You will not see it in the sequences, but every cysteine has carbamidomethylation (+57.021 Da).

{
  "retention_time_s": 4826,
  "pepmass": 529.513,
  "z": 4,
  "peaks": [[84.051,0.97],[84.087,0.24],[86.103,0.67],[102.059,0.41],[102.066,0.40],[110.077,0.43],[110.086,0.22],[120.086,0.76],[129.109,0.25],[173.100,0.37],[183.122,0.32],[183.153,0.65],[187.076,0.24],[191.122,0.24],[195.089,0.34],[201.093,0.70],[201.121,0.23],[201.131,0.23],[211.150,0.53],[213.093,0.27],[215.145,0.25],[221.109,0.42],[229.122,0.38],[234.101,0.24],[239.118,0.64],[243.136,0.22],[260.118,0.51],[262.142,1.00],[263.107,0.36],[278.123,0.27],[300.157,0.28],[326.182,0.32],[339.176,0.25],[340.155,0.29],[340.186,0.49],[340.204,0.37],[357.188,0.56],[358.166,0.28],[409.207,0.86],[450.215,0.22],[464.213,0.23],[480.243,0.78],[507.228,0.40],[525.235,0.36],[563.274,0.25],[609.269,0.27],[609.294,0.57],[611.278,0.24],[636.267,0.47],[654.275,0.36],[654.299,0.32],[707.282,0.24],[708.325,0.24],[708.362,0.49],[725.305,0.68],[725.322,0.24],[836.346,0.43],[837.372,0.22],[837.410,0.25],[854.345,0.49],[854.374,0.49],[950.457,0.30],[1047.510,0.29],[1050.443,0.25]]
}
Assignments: 262.142 is y2 +DK | 409.207 is y3 +F | 480.243 is y4 +A | 609.294 is y5 +E | 708.362 is y6 +V | 837.410 is y7 +E | 950.457 is y8 +L | 1047.510 is y9 +P | 239.118 is b2 +HT | 340.155 is b3 +T | 525.235 is b5 +QG | 654.275 is b6 +E | 725.322 is b7 +A | 854.374 is b8 +E | 221.109 is b2-H2O | 450.215 is b4-H2O | 507.228 is b5-H2O | 636.267 is b6-H2O | 836.346 is b8-H2O | 300.157 is internal-VEA | 340.186 is internal-PLE | 358.166 is internal-EVE
Best hit: HTTQGEAEITPLEVEAFDK (near certain)
Modified residues: none; Intensity explained: 39%; Bond coverage: 14 of 18; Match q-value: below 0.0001; Protein: Citrate synthase (F7218_03340, A0A7K1NZP7); Location: 212-230; Observed mass: 2114.023 Da; Residues the ladder does not order: H1-T2, Q4-G5, I9-T10, D18-K19

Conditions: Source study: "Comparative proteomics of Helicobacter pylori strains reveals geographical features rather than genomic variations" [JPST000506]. Sample details: organism: Helicobacter pylori. The protease here was trypsin.